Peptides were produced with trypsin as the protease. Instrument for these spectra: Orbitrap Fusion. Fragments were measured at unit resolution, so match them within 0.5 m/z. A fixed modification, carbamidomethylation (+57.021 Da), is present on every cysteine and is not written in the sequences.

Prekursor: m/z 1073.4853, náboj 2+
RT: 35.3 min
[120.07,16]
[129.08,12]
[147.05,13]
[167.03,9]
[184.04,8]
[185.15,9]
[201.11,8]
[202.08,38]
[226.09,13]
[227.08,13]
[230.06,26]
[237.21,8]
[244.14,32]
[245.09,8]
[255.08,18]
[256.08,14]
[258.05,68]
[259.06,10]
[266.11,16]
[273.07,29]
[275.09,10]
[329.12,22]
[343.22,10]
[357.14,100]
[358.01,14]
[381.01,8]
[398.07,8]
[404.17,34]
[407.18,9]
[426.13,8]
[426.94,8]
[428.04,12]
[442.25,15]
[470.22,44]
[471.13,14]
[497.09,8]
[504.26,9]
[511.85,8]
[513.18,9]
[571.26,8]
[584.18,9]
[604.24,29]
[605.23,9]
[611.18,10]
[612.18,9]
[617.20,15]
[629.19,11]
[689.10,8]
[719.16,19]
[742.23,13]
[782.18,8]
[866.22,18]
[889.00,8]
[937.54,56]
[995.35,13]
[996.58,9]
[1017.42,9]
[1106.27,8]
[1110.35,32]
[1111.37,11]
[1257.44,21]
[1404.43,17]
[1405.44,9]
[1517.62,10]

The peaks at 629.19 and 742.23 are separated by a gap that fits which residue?
A gap of 113.04 fits leucine or isoleucine (L/I), residue mass 113.08.

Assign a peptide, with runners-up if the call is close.
NSAPCVIFFDEFDSLCPK
Estimated confidence: secure, 99%
Other candidates: -

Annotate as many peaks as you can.
147.05 is y1, 244.14 is y2, 404.17 is y3, 604.24 is y5, 719.16 is y6, 866.22 is y7, 995.35 is y8, 1110.35 is y9, 1257.44 is y10, 1404.43 is y11, 1517.62 is y12, 889.00 is y14²⁺, 937.54 is y15²⁺, 202.08 is b2, 273.07 is b3, 629.19 is b6, 742.23 is b7, 129.08 is y1-H2O, 226.09 is y2-H2O, 227.08 is y2-NH3, 184.04 is b2-H2O, 255.08 is b3-H2O, 513.18 is b5-NH3, 611.18 is b6-H2O, 120.07 is immonium F, 605.23 is y5 13C, 1111.37 is y9 13C, 1405.44 is y11 13C

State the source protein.
Smallminded, isoform A (smid, Q9VS62, Drosophila melanogaster), residues 753 to 770.

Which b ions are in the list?
b2, b3, b6 and b7.

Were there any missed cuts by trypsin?
No missed cleavages.

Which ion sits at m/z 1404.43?
Assignment for m/z 1404.43: y11, i.e. the last 11 residues (FFDEFDSLCPK), charge 1+.